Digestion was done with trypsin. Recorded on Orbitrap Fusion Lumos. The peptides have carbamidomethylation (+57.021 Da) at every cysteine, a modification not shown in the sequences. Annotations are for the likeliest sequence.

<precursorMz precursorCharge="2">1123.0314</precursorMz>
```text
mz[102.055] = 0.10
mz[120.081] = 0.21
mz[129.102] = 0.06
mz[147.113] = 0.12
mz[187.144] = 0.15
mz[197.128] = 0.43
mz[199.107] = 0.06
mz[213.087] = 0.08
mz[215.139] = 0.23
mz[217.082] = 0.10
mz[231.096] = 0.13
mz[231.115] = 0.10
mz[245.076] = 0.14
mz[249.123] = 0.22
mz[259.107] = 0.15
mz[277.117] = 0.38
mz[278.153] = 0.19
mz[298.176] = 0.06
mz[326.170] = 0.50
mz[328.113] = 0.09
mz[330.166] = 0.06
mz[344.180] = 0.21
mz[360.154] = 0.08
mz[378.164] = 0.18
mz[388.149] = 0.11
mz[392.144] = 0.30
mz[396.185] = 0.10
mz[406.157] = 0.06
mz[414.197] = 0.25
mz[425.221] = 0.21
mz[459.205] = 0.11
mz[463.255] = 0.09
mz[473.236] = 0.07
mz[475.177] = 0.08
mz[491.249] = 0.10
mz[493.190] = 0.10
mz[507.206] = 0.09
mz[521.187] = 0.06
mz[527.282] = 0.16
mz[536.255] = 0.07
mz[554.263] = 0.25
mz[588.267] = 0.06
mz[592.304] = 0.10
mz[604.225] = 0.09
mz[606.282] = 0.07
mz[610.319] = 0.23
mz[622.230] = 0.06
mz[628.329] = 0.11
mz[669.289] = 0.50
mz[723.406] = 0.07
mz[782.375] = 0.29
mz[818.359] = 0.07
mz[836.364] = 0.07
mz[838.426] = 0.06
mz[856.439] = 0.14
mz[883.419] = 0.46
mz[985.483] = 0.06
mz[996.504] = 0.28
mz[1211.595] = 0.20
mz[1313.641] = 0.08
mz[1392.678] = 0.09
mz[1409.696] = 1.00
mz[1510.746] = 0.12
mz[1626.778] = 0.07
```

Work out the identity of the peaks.
147.113 y(1) +K
278.153 y(2) +M
425.221 y(3) +F
554.263 y(4) +E
669.289 y(5) +D
782.375 y(6) +I
883.419 y(7) +T
996.504 y(8) +L
1211.595 y(10) +SQ
1409.696 y(12) +PT
1510.746 y(13) +T
215.139 b(2) +LT
344.180 b(3) +E
491.249 b(4) +F
836.364 b(7) +EDT
129.102 y(1)-H2O
536.255 y(4)-H2O
1392.678 y(12)-NH3
197.128 b(2)-H2O
326.170 b(3)-H2O
473.236 b(4)-H2O
818.359 b(7)-H2O
187.144 a(2)
463.255 a(4)
199.107 int TP
213.087 int TE-H2O
217.082 int DT
231.096 int TE
245.076 int ED
249.123 int EF-CO
259.107 int EF-H2O
277.117 int EF
330.166 int TID
360.154 int TEF-H2O
378.164 int TEF
388.149 int EFE-H2O
392.144 int FED
406.157 int EFE
414.197 int PTSQ
459.205 int TIDE
493.190 int FEDT
507.206 int TEFE
521.187 int EFED
527.282 int PTSQL
628.329 int PTSQLT
102.055 Imm-E
120.081 Imm-F

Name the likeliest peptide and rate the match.
LTEFEDTPTSQLTIDEFMK, probability 98%